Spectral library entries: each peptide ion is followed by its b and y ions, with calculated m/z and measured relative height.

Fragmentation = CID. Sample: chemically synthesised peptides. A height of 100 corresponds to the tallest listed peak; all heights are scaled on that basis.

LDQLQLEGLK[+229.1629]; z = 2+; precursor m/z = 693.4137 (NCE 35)
229.118  5 = b2
376.276  35 = y1
470.261  5 = b4
489.360  14 = y2
515.329  2 = y7^2+
546.381  21 = y3
579.358  5 = y8^2+
598.320  2 = b5
636.872  12 = y9^2+
675.424  100 = y4
711.404  2 = b6
788.508  7 = y5
840.446  5 = b7
897.468  5 = b8
916.567  12 = y6
1010.552  12 = b9
1029.651  7 = y7
1157.709  7 = y8

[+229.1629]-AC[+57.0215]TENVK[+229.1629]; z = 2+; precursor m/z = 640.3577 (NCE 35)
301.207  39 = b1
376.276  99 = y1
410.242  5 = y5^2+
461.238  42 = b2
475.344  42 = y2
490.258  8 = y6^2+
562.286  56 = b3
589.387  100 = y3
691.328  68 = b4
718.430  41 = y4
805.371  77 = b5
819.477  43 = y5
904.440  79 = b6
979.508  78 = y6

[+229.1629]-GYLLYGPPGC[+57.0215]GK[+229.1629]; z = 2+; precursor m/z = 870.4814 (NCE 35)
287.192  3 = b1
376.276  5 = y1
422.731  9 = y6^2+
433.297  6 = y2
450.255  16 = b2
451.242  4 = y7^2+
563.339  35 = b3
593.328  3 = y3
650.349  6 = y4
676.423  56 = b4
747.402  14 = y5
839.486  100 = b5
844.455  57 = y6
896.508  45 = b6
901.476  68 = y7
993.561  2 = b7
1064.540  38 = y8
1147.635  1 = b9
1177.624  20 = y9
1290.708  7 = y10
1307.666  2 = b10
1364.687  3 = b11
1453.771  1 = y11

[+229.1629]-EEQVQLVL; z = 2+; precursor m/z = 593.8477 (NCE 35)
231.170  15 = y2
344.254  15 = y3
472.313  38 = y4
571.381  100 = y5
715.382  8 = b4
843.441  15 = b5
956.525  31 = b6